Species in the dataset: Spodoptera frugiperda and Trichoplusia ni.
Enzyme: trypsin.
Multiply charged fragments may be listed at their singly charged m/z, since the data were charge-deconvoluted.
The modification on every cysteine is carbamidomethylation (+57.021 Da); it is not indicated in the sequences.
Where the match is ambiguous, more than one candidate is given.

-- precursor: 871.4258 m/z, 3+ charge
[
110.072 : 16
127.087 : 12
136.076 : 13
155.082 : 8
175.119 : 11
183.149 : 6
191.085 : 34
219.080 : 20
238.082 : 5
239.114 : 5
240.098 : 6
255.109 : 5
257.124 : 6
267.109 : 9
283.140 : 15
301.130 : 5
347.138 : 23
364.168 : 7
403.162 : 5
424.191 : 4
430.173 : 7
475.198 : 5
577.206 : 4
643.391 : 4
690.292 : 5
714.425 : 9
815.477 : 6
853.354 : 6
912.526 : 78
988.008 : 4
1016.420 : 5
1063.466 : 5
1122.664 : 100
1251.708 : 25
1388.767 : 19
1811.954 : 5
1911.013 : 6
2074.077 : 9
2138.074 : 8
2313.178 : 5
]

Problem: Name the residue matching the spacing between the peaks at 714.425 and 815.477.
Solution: The gap comes to 101.052. The residue that fits is threonine (T), residue mass 101.048.

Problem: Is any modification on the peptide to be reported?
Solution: Yes, it has oxidation on M1 and oxidation on M8.

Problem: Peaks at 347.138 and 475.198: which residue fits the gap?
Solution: Observed 128.060, residue mass 128.059, matched to glutamine (Q).

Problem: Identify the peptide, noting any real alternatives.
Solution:
1) M[+15.9949]AQQYYLM[+15.9949]YHEPIPTAQLVQR [high]

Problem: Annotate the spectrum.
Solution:
175.119 → y1 +R
643.391 → y5
714.425 → y6 +A
815.477 → y7 +T
912.526 → y8 +P
1122.664 → y10 +PI
1251.708 → y11 +E
1388.767 → y12 +H
1811.954 → y15 +LM[+15.9949]Y
988.008 → y16^2 +Y
2138.074 → y17 +Y
219.080 → b2 +M[+15.9949]A
347.138 → b3 +Q
475.198 → b4 +Q
1911.013 → y16-CH4SO
2074.077 → y17-CH4SO
155.082 → b2-CH4SO
283.140 → b3-CH4SO
191.085 → a2
239.114 → internal-HE-CO
257.124 → internal-QQ
267.109 → internal-HE
301.130 → internal-YH
424.191 → internal-YLM[+15.9949]
430.173 → internal-YHE
577.206 → internal-M[+15.9949]YHE
110.072 → imm. H
136.076 → imm. Y

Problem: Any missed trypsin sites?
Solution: No site was missed.